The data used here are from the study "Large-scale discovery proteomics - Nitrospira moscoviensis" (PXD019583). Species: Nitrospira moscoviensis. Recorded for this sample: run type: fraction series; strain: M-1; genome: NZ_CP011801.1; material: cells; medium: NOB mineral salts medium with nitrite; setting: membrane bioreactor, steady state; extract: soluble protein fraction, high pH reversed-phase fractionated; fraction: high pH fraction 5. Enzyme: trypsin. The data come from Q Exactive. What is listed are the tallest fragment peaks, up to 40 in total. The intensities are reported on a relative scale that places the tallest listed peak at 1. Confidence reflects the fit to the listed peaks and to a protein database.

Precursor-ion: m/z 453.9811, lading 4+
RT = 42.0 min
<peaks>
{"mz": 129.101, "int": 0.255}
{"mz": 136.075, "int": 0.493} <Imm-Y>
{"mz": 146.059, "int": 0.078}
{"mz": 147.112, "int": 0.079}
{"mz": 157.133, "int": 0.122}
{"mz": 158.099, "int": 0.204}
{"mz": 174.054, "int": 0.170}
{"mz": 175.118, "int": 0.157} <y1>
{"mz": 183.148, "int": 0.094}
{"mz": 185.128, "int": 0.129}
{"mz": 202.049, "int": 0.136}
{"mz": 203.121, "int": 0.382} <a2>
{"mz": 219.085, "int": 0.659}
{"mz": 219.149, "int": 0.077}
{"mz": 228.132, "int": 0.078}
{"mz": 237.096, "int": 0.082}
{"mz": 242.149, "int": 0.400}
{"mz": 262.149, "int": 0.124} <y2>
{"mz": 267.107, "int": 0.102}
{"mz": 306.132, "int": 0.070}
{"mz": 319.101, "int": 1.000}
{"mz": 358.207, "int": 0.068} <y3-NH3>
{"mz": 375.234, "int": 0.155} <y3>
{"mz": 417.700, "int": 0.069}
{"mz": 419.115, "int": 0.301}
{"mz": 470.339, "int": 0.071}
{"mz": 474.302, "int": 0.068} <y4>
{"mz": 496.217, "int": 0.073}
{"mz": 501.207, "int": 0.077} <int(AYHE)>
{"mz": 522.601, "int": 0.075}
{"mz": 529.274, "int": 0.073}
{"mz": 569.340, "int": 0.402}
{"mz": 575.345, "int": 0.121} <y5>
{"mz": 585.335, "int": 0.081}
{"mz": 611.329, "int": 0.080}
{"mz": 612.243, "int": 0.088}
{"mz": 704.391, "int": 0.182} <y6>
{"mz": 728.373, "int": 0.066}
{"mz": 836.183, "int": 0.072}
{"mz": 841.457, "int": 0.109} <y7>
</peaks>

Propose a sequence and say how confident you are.
MVQAYHEIHETVLSR
Estimated confidence: 99%

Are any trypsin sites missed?
No.

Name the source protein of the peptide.
D-lactate dehydrogenase (cytochrome) (NITMOv2_1866, A0A0K2GBE0), residues 474 to 488.

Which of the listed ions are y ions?
y1, y2, y3, y4, y5, y6 and y7.